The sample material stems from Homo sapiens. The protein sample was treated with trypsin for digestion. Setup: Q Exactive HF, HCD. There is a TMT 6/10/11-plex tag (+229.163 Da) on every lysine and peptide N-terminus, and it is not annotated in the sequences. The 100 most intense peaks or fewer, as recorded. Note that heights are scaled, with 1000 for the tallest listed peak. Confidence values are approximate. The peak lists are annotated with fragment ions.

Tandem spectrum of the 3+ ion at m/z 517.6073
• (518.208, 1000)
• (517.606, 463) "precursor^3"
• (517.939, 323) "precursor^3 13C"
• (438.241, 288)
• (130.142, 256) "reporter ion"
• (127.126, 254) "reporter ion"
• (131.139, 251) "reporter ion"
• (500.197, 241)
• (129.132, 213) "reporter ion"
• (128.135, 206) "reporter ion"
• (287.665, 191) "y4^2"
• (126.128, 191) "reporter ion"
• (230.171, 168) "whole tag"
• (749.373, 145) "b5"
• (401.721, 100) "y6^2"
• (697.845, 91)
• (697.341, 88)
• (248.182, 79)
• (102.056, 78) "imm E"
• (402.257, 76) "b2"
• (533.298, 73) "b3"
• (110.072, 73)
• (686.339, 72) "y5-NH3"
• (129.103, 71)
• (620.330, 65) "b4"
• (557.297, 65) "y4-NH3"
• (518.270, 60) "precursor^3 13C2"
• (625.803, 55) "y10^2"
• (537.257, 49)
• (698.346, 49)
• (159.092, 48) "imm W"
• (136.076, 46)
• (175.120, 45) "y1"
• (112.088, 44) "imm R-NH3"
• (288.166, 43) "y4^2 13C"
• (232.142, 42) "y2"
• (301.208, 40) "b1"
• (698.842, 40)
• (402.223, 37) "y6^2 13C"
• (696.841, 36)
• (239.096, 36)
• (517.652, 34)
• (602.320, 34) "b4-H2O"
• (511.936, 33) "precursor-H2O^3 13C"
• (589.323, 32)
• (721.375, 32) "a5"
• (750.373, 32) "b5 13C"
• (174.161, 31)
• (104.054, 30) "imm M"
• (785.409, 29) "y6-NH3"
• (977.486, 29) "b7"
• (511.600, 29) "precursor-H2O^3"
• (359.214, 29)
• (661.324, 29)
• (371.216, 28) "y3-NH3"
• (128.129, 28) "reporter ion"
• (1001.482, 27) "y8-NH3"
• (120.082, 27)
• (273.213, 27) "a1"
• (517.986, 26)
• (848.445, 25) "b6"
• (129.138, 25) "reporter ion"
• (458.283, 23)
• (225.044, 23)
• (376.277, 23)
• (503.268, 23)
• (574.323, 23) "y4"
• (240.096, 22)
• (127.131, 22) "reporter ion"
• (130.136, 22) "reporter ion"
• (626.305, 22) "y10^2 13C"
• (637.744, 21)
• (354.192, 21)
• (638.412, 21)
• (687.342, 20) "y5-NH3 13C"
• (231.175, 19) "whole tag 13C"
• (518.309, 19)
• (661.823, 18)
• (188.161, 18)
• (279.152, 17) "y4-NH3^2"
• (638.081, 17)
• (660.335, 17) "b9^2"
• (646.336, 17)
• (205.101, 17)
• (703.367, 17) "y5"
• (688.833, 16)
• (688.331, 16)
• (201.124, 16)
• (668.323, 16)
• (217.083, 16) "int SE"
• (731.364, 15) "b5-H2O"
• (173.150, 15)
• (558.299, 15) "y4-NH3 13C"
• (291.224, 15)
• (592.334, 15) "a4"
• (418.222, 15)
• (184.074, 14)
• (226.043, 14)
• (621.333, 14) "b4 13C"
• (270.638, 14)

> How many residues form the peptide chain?
It has 11 residues.

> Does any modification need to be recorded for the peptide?
No.

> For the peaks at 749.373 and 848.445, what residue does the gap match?
The gap comes to 99.072. The residue that fits is valine (V), residue mass 99.068.

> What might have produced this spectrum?
* ATMSEVEWRGR (firm, 99%)